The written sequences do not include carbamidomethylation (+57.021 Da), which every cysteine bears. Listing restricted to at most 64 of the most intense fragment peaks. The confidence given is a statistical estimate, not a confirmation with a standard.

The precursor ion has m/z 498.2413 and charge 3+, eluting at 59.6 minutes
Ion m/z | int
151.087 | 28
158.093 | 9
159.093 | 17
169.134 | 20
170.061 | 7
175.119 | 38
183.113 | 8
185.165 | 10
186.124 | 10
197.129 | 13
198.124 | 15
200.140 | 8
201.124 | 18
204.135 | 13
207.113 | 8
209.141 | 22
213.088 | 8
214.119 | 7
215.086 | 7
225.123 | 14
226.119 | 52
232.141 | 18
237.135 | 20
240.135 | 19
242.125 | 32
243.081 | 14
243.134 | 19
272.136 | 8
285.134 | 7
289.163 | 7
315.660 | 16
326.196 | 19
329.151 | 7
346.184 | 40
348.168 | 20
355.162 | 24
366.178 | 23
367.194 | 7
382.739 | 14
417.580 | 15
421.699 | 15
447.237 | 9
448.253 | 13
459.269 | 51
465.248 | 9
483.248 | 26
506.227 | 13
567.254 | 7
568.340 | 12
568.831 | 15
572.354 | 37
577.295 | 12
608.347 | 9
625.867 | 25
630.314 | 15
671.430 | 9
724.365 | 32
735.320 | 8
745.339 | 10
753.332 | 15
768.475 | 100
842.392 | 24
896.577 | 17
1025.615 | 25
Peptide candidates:
1. EVHVWPDFHGNR: 0.99
Formula: C68H93N21O18; Monoisotopic mass: 1491.7007 Da; Precursor error: +0.9 ppm; Share of listed intensity explained: 30%; Cleavages seen: 9 of 11; Stretches of unproven order: E1-H3
Peak annotations: y1-NH3 at 158.093; W immonium at 159.093; y1 at 175.119; a2 at 201.124; y4++ at 242.125; y2-NH3 at 272.136; y2 at 289.163; y5++ at 315.660; y3 at 346.184; b3-H2O at 348.168; b3 at 366.178; y7++ at 421.699; b4-H2O at 447.237; b4 at 465.248; y4 at 483.248; y8-NH3++ at 506.227; y5 at 630.314; y6 at 745.339; y7 at 842.392
Looks chimeric with: AGIPQEKPVLGINR/3 at m/z 497.96, with y4 at 459.269; y5 at 572.354; y7 at 768.475; y9 at 1025.615

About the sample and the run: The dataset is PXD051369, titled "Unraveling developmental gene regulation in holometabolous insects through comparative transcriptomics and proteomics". This one is from Bombyx mori. The enzyme used for digestion was trypsin. Acquired on Orbitrap Exploris 480 with HCD.